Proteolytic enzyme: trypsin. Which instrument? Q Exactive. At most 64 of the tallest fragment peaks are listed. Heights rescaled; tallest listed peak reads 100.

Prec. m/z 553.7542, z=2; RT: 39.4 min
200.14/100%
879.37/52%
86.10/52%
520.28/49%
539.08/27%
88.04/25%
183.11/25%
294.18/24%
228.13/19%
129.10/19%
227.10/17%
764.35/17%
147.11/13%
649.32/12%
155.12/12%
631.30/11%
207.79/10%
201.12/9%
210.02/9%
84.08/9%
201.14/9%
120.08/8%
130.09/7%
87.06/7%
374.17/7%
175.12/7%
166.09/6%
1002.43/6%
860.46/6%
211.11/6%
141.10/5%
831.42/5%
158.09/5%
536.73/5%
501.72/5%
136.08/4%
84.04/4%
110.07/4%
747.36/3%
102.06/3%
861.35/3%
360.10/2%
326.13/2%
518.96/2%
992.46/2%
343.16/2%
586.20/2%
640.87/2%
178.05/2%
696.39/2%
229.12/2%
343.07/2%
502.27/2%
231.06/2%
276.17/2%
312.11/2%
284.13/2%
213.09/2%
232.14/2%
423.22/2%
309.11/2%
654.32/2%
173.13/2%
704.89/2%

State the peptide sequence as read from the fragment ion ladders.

Precursor m/z 553.7542 at 2+ works out to 1105.494 Da neutral mass.

The y ions, taken from the C-terminus, build up from water plus a proton (19.018):
y1 147.11: +128.09 = K
y2 294.18: +147.07 = F
y3 423.22: +129.04 = E
y4 520.28: +97.06 = P
y5 649.32: +129.04 = E
y6 764.35: +115.03 = D
y7 879.37: +115.02 = D
y8 992.46: +113.09 = L/I
From: last y ion; to: whole peptide (MH+); difference: 114.04 = N

b-ion ladder, read starting at the N-terminus, from a single proton (1.007):
b2 228.13: +227.12 = perhaps A + R, or L/I + N, or Q + V (order unknown)
b3 343.16: +115.03 = D

The matched peptide reads NLDDEPEFK and has a calculated mass of 1105.493 Da. Caveat: nothing in these steps tells L from I.

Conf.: 0.99
Ion assignments: 200.14 is a(2), 879.37 is y(7), 86.10 is immonium L/I, 520.28 is y(4), 88.04 is immonium D, 294.18 is y(2), 228.13 is b(2), 129.10 is y(1)-18, 227.10 is internal EP, 764.35 is y(6), 147.11 is y(1), 649.32 is y(5), 631.30 is y(5)-18, 201.12 is internal LD-28, 84.08 is immonium K-17, 120.08 is immonium F, 130.09 is y(1)-17, 87.06 is a(1), 374.17 is internal PEF, 211.11 is b(2)-17, 84.04 is immonium E-18, 102.06 is immonium E, 861.35 is y(7)-18, 360.10 is internal DDE, 326.13 is b(3)-17, 992.46 is y(8), 343.16 is b(3), 229.12 is internal LD, 502.27 is y(4)-18, 231.06 is internal DD, 276.17 is y(2)-18, 423.22 is y(3)